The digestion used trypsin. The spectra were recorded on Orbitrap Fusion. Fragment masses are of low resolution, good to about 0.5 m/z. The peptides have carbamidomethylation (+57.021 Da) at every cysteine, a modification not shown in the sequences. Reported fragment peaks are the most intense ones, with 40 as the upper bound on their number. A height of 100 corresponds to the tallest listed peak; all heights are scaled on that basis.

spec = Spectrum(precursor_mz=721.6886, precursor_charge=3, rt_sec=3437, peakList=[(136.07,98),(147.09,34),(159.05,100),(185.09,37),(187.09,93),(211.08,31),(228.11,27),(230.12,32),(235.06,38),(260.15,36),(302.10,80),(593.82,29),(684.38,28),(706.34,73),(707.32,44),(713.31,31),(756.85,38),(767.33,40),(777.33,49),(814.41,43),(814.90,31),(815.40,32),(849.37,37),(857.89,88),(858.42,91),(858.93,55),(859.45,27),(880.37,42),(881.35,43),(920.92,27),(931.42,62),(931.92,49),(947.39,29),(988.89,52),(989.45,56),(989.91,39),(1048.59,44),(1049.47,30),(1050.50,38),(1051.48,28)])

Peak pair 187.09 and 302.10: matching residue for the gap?
Difference 115.01, in line with aspartate (D) (residue mass 115.03).

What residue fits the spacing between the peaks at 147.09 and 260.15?
Gap of 113.06 observed, consistent with residue mass 113.08 for leucine or isoleucine (L/I).

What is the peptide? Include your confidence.
DADFSDVDLHGTTLTLSDLK
Posterior probability: 99%

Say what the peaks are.
147.09 is y1, 260.15 is y2, 1048.59 is y10, 593.82 is y11++, 756.85 is y14++, 814.41 is y15++, 858.42 is y16++, 931.42 is y17++, 989.45 is y18++, 187.09 is b2, 302.10 is b3, 159.05 is a2, 1049.47 is y10 13C

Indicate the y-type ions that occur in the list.
y1, y2, y10, y11, y14, y15, y16, y17 and y18.

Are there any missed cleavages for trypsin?
It has none.